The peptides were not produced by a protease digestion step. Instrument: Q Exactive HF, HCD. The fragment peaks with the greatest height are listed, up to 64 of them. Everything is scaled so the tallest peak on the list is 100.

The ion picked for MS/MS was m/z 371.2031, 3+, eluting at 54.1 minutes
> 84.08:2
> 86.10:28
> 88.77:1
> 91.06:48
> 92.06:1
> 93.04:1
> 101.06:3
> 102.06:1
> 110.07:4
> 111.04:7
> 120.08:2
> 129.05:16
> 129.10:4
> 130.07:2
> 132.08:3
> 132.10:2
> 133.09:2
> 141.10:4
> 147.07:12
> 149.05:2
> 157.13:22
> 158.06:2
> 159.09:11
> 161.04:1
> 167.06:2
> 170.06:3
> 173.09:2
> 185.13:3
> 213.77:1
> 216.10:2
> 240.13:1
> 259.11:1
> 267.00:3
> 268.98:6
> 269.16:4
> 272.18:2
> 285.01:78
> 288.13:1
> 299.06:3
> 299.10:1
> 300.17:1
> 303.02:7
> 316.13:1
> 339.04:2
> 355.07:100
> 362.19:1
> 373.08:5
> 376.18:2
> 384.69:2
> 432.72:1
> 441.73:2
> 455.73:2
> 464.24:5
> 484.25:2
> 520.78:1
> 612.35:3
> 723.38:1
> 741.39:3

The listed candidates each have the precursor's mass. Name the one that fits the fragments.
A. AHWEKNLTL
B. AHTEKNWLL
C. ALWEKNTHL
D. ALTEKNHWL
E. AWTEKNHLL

C fits best.

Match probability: 99%
Peak identities: 84.08 [immonium K-NH3], 86.10 [immonium L/I], 102.06 [immonium E], 110.07 [immonium H], 132.10 [y1], 157.13 [a2], 159.09 [immonium W], 185.13 [b2], 269.16 [y2], 362.19 [y6-H2O^2+], 455.73 [y7-NH3^2+], 464.24 [y7^2+], 484.25 [y4], 520.78 [y8^2+], 612.35 [y5], 723.38 [y6-H2O], 741.39 [y6]